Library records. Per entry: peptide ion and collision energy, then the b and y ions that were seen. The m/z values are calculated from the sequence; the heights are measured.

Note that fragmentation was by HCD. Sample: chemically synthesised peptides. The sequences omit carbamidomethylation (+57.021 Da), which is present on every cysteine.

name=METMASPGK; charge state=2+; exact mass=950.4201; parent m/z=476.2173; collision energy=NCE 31
|peak|Ion m/z|Abundance|label|
|:-:|:-:|:-:|:-:|
|1|147.113|6|y1|
|2|204.134|9|y2|
|3|261.090|45|b2|
|4|295.652|1|y6++|
|5|301.187|100|y3|
|6|346.176|1|y7++|
|7|362.138|14|b3|
|8|388.219|30|y4|
|9|459.256|29|y5|
|10|590.297|23|y6|
|11|691.344|82|y7|
|12|820.387|27|y8|

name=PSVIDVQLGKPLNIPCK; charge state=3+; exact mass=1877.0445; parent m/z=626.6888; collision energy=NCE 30
|peak|Ion m/z|Abundance|label|
|:-:|:-:|:-:|:-:|
|1|147.113|16|y1|
|2|185.092|45|b2|
|3|284.160|36|b3|
|4|307.143|11|y2|
|5|397.245|8|b4|
|6|404.196|100|y3|
|7|421.234|14|y7++|
|8|485.281|5|y8++|
|9|512.271|25|b5|
|10|513.792|4|y9++|
|11|517.280|7|y4|
|12|570.334|8|y10++|
|13|611.340|11|b6|
|14|631.323|8|y5|
|15|634.363|11|y11++|
|16|683.897|20|y12++|
|17|737.935|3|b14++|
|18|739.398|13|b7|
|19|741.411|37|y13++|
|20|744.407|10|y6|
|21|797.953|47|y14++|
|22|841.460|64|y7|
|23|847.487|41|y15++|
|24|852.483|9|b8|
|25|891.003|48|y16++|
|26|909.504|4|b9|
|27|969.555|5|y8|
|28|1026.576|25|y9|
|29|1037.599|3|b10|
|30|1139.661|11|y10|
|31|1267.719|5|y11|

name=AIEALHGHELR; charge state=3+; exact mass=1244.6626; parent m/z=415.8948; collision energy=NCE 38
|peak|Ion m/z|Abundance|label|
|:-:|:-:|:-:|:-:|
|1|175.119|23|y1|
|2|185.128|11|b2|
|3|277.656|3|y4++|
|4|288.203|40|y2|
|5|306.167|4|y5++|
|6|314.171|4|b3|
|7|374.696|49|y6++|
|8|417.246|10|y3|
|9|431.238|4|y7++|
|10|466.757|4|y8++|
|11|531.278|2|y9++|
|12|554.305|24|y4|
|13|611.326|100|y5|
|14|748.385|34|y6|
|15|861.469|6|y7|
|16|932.506|2|y8|

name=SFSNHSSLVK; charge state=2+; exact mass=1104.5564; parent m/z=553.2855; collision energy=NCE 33
|peak|Ion m/z|Abundance|label|
|:-:|:-:|:-:|:-:|
|1|147.113|100|y1|
|2|235.108|32|b2|
|3|246.181|17|y2|
|4|322.140|7|b3|
|5|436.235|46|y8++|
|6|446.297|6|y4|
|7|509.769|20|y9++|
|8|533.329|19|y5|
|9|573.242|11|b5|
|10|660.274|7|b6|
|11|670.388|19|y6|
|12|747.306|15|b7|
|13|784.431|18|y7|
|14|860.390|33|b8|
|15|871.463|56|y8|
|16|959.458|21|b9|

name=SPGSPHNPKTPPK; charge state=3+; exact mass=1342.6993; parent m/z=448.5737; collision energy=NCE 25
|peak|Ion m/z|Abundance|label|
|:-:|:-:|:-:|:-:|
|1|147.113|3|y1|
|2|171.113|1|y3++|
|3|185.092|21|b2|
|4|242.114|5|b3|
|5|244.166|3|y2|
|6|282.132|3|b6++|
|7|329.146|8|b4|
|8|334.211|5|y6++|
|9|339.154|7|b7++|
|10|341.218|12|y3|
|11|391.232|4|y7++|
|12|426.198|1|b5|
|13|442.266|4|y4|
|14|451.728|1|b9++|
|15|459.761|7|y8++|
|16|502.251|2|b10++|
|17|508.288|45|y9++|
|18|550.778|2|b11++|
|19|551.804|11|y10++|
|20|563.257|2|b6|
|21|570.361|1|y5|
|22|580.315|100|y11++|
|23|599.304|4|b12++|
|24|628.841|13|y12++|
|25|667.414|14|y6|
|26|677.300|1|b7|
|27|781.457|5|y7|
|28|902.448|1|b9|
|29|918.516|1|y8|
|30|1003.496|1|b10|

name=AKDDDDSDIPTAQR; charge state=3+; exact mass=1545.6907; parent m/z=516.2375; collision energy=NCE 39
|peak|Ion m/z|Abundance|label|
|:-:|:-:|:-:|:-:|
|1|175.119|20|y1|
|2|200.139|7|b2|
|3|273.114|1|b5++|
|4|286.661|22|y5++|
|5|303.178|4|y2|
|6|315.166|6|b3|
|7|330.627|1|b6++|
|8|374.215|19|y3|
|9|430.193|8|b4|
|10|444.233|5|y8++|
|11|475.262|46|y4|
|12|545.220|9|b5|
|13|572.315|100|y5|
|14|660.247|7|b6|
|15|685.399|2|y6|
|16|747.279|3|b7|
|17|800.426|1|y7|
|18|862.306|22|b8|
|19|975.390|1|b9|

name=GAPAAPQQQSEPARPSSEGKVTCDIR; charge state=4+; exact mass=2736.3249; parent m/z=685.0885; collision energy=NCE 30
|peak|Ion m/z|Abundance|label|
|:-:|:-:|:-:|:-:|
|1|129.066|2|b2|
|2|175.119|2|y1|
|3|226.119|17|b3|
|4|288.203|14|y2|
|5|297.156|14|b4|
|6|332.658|1|y5++|
|7|368.193|19|b5|
|8|382.192|1|y6++|
|9|403.230|1|y3|
|10|446.239|1|y7++|
|11|465.246|2|b6|
|12|474.750|5|y8++|
|13|558.286|3|y15+++|
|14|563.261|3|y4|
|15|593.304|19|b7|
|16|601.300|1|y16+++|
|17|630.311|2|y17+++|
|18|664.308|11|y5|
|19|672.997|2|y18+++|
|20|674.830|1|y12++|
|21|715.683|3|y19+++|
|22|721.363|1|b8|
|23|752.880|1|y13++|
|24|758.370|4|y20+++|
|25|763.377|7|y6|
|26|779.041|3|b23+++|
|27|790.720|100|y21+++|
|28|814.399|18|y22+++|
|29|817.384|1|b24+++|
|30|836.925|13|y15++|
|31|838.078|3|y23+++|
|32|870.429|6|y24+++|
|33|901.447|3|y16++|
|34|923.938|1|b19++|
|35|944.963|9|y17++|
|36|948.493|1|y8|
|37|1008.992|6|y18++|
|38|1065.496|2|b11|
|39|1073.021|9|y19++|
|40|1137.051|2|y20++|
|41|1185.577|1|y21++|
|42|1348.653|1|y12|

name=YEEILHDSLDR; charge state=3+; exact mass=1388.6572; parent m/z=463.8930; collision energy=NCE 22
|peak|Ion m/z|Abundance|label|
|:-:|:-:|:-:|:-:|
|1|175.119|2|y1|
|2|293.113|22|b2|
|3|371.678|8|y6++|
|4|393.195|2|b6++|
|5|422.156|3|b3|
|6|428.220|11|y7++|
|7|450.709|2|b7++|
|8|484.762|11|y8++|
|9|490.262|4|y4|
|10|535.240|1|b4|
|11|549.283|100|y9++|
|12|605.289|13|y5|
|13|608.280|2|b10++|
|14|613.804|62|y10++|
|15|742.348|5|y6|
|16|855.432|2|y7|

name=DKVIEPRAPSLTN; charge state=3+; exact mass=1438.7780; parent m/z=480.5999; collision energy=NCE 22
|peak|Ion m/z|Abundance|label|
|:-:|:-:|:-:|:-:|
|1|133.061|65|y1|
|2|234.108|22|y2|
|3|244.129|5|b2|
|4|343.198|5|b3|
|5|347.193|1|y3|
|6|419.743|2|b7++|
|7|428.238|1|y8++|
|8|455.261|2|b8++|
|9|456.282|3|b4|
|10|503.788|1|b9++|
|11|547.304|18|b10++|
|12|585.324|5|b5|
|13|598.835|1|y11++|
|14|603.846|61|b11++|
|15|654.370|100|b12++|
|16|682.377|1|b6|
|17|1093.600|1|b10|

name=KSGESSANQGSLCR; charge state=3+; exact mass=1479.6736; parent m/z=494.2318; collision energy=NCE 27
|peak|Ion m/z|Abundance|label|
|:-:|:-:|:-:|:-:|
|1|175.119|8|y1|
|2|216.134|3|b2|
|3|224.620|8|y3++|
|4|268.136|3|y4++|
|5|296.647|2|y5++|
|6|324.153|3|b7++|
|7|335.150|29|y2|
|8|360.677|5|y6++|
|9|381.175|17|b8++|
|10|402.198|7|b4|
|11|417.698|4|y7++|
|12|445.204|10|b9++|
|13|448.234|37|y3|
|14|453.217|2|y8++|
|15|473.715|5|b10++|
|16|489.230|10|b5|
|17|535.266|39|y4|
|18|540.249|2|y10++|
|19|576.262|24|b6|
|20|592.287|100|y5|
|21|647.299|42|b7|
|22|720.346|17|y6|
|23|761.342|26|b8|
|24|834.389|3|y7|
|25|889.401|3|b9|

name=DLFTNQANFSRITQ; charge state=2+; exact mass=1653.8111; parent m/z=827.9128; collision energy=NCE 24
|peak|Ion m/z|Abundance|label|
|:-:|:-:|:-:|:-:|
|1|147.076|50|y1|
|2|229.118|34|b2|
|3|248.124|100|y2|
|4|361.208|18|y3|
|5|376.187|35|b3|
|6|477.234|25|b4|
|7|517.309|22|y4|
|8|532.778|2|y9++|
|9|589.799|5|y10++|
|10|591.277|9|b5|
|11|604.341|42|y5|
|12|640.323|21|y11++|
|13|647.812|22|b11++|
|14|704.354|12|b12++|
|15|713.857|48|y12++|
|16|719.336|21|b6|
|17|751.410|31|y6|
|18|754.878|35|b13++|
|19|770.399|1|y13++|
|20|790.373|17|b7|
|21|865.453|48|y7|
|22|904.416|4|b8|
|23|936.490|55|y8|
|24|1051.484|8|b9|
|25|1064.548|22|y9|
|26|1138.516|2|b10|
|27|1178.591|22|y10|
|28|1279.639|18|y11|
|29|1294.617|10|b11|
|30|1407.702|12|b12|
|31|1426.707|1|y12|
|32|1508.749|2|b13|

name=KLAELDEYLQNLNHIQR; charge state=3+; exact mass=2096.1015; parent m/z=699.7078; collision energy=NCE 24
|peak|Ion m/z|Abundance|label|
|:-:|:-:|:-:|:-:|
|1|242.186|13|b2|
|2|334.185|10|y5++|
|3|553.320|17|y4|
|4|568.320|9|y9++|
|5|667.363|30|y5|
|6|771.887|20|y12++|
|7|799.420|22|b7|
|8|828.429|23|y13++|
|9|841.431|14|b14++|
|10|892.950|14|y14++|
|11|894.490|18|y7|
|12|928.469|100|y15++|
|13|962.002|14|b16++|
|14|962.483|31|b8|
|15|985.010|60|y16++|
|16|1022.549|22|y8|

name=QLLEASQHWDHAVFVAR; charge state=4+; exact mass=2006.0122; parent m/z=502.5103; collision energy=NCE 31
|peak|Ion m/z|Abundance|label|
|:-:|:-:|:-:|:-:|
|1|175.119|12|y1|
|2|242.150|7|b2|
|3|246.156|10|y2|
|4|246.650|4|y4++|
|5|296.184|2|y5++|
|6|345.224|23|y3|
|7|355.234|1|b3|
|8|400.232|11|y7++|
|9|413.212|3|y10+++|
|10|455.899|1|y11+++|
|11|457.746|4|y8++|
|12|484.909|10|y12+++|
|13|492.293|100|y4|
|14|508.588|29|y13+++|
|15|550.785|16|y9++|
|16|551.602|18|y14+++|
|17|589.297|15|y15+++|
|18|591.361|59|y5|
|19|619.315|35|y10++|
|20|662.398|28|y6|
|21|683.344|3|y11++|
|22|726.860|18|y12++|
|23|762.379|30|y13++|
|24|799.457|8|y7|
|25|826.900|17|y14++|
|26|883.442|1|y15++|
|27|914.484|9|y8|
|28|1100.564|8|y9|